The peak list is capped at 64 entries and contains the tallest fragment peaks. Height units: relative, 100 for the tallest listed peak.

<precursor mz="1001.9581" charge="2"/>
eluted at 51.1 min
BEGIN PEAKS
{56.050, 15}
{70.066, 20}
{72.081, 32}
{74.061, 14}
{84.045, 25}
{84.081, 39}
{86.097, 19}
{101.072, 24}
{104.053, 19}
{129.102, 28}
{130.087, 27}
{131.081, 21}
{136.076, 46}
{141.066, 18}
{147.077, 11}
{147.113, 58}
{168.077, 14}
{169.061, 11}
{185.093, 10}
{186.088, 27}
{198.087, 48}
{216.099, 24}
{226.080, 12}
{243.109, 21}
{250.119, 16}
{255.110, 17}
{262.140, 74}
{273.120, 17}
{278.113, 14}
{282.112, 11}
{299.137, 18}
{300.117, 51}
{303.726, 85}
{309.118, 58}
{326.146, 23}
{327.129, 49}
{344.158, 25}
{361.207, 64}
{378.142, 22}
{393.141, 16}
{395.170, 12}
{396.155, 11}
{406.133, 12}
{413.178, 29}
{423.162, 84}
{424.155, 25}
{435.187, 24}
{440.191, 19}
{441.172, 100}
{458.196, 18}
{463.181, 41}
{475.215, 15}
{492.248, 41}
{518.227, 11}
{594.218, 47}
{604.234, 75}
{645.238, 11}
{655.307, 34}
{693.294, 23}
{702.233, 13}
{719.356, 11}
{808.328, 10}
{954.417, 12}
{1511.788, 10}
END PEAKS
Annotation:
m/z 147.113: y1
m/z 262.140: y2
m/z 361.207: y3
m/z 492.248: y4
m/z 655.307: y5
m/z 954.417: y8
m/z 186.088: b2
m/z 243.109: b3
m/z 344.158: b4
m/z 458.196: b5
m/z 129.102: y1-H2O
m/z 130.087: y1-NH3
m/z 475.215: y4-NH3
m/z 168.077: b2-H2O
m/z 169.061: b2-NH3
m/z 226.080: b3-NH3
m/z 326.146: b4-H2O
m/z 327.129: b4-NH3
m/z 440.191: b5-H2O
m/z 441.172: b5-NH3
m/z 604.234: b6-NH3
m/z 101.072: a1
m/z 185.093: int(PS)
m/z 198.087: int(TN-H2O)
m/z 216.099: int(TN)
m/z 250.119: int(NY-CO)
m/z 255.110: int(GTN-H2O)
m/z 273.120: int(GTN)
m/z 278.113: int(NY)
m/z 300.117: int(PSD)
m/z 393.141: int(NYD)
m/z 463.181: int(PSDY)
m/z 594.218: int(PSDYM)
m/z 693.294: int(PSDYMV)
m/z 70.066: imm P
m/z 72.081: imm V
m/z 74.061: imm T
m/z 84.045: imm Q-NH3
m/z 84.081: imm K-NH3
m/z 86.097: imm L/I
m/z 104.053: imm M
m/z 136.076: imm Y
Peptide: QGGTNYDLTVPSDYMVDK
Match confidence: very strong
Other candidates: none
PTMs: none; Precursor mass error: +1.3 ppm; Explained intensity: 71%; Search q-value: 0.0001; Measured neutral mass: 2001.902 Da; Order taken from the database: Q1-G2, Y6-V10, P11-D13

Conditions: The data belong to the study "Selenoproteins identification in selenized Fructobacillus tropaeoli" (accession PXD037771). Source species: Fructobacillus tropaeoli. Conditions of this sample: strain: CRL 2034; material: cell-free extract; medium: MRSf; time: 24 h growth; extract: size-exclusion chromatography selenium peak fraction, trypsin digest. Cleavage enzyme: trypsin. Note that the data were acquired on Q Exactive HF with HCD fragmentation.